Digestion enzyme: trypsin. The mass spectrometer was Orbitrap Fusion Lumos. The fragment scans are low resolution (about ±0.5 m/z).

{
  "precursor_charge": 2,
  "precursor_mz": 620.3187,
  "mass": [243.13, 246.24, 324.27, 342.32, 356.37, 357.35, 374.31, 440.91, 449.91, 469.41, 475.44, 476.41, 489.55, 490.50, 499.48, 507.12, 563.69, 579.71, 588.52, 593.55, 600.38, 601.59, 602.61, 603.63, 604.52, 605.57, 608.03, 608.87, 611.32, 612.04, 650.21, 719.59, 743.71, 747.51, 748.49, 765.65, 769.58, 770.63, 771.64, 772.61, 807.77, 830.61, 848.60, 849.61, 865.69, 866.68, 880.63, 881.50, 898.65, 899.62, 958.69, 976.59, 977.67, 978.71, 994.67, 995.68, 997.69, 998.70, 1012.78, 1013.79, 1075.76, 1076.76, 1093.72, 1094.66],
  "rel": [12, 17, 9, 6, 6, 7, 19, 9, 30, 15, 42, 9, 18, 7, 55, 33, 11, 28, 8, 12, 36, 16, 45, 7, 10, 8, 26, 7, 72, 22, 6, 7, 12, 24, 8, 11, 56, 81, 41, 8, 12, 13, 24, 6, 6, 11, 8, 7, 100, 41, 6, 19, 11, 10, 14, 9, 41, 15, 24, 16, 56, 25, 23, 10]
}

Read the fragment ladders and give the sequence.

The precursor ion (m/z 620.3187, charge 2+) has a neutral mass of 1238.623 Da.

y series read C-terminus first; origin at water plus a proton (19.018):
y2 246.24: +227.22 = perhaps A + R, or K/Q + V, or L/I + N (order unknown)
y3 374.31: +128.07 = K/Q
y4 475.44: +101.13 = T
y6 769.58: +294.14 = perhaps F + F, or F + M(+15.99), or M + Y, or M(+15.99) + M(+15.99) (order unknown)
y7 898.65: +129.07 = E
y8 997.69: +99.04 = V
MH+ exceeds the last y ion by 241.94, corresponding to perhaps E + L/I, or K/Q + N (order unknown)

In the b series, reading runs from the N-terminus and begins at a proton (1.007):
b(n) 342.32: +341.31 = residues not identified by this step
b(n) 765.65: +423.33 = residues not identified by this step
b(n) 866.68: +101.03 = T
b(n) 994.67: +127.99 = K/Q
b(n) 1093.72: +99.05 = V
Delta (MH+ - H2O - last b): 127.90 = K/Q

That gives (241.94 Da)VE(294.14 Da)T(K/Q)V(K/Q); these steps do not settle the rest.

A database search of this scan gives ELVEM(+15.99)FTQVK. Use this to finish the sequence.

Gap 241.94 -> EL (242.127)
Gap 294.14 -> M(+15.99)F (294.104)
Total: 1238.622 Da calculated, 1238.623 Da from the precursor.

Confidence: almost certain
Annotation: 898.65 y7; 611.32 parent-H2O++; 769.58 y6; 1075.76 b9-H2O; 499.48 y8++; 475.44 y4; 899.62 y7 iso1; 997.69 y8; 600.38 b5-H2O; 449.91 y7++; 1076.76 b9-H2O iso1; 747.51 b6-H2O; 848.60 b7-H2O; 1093.72 b9; 374.31 y3; 976.59 b8-H2O; 246.24 y2; 998.70 y8 iso1; 994.67 b8; 977.67 b8-H2O iso1; 866.68 b7; 765.65 b6; 604.52 y5-H2O; 1094.66 b9 iso1; 324.27 b3-H2O; 476.41 y4 iso1; 995.68 b8 iso1; 880.63 y7-H2O; 357.35 y3-NH3; 356.37 y3-H2O; 849.61 b7-H2O iso1; 342.32 b3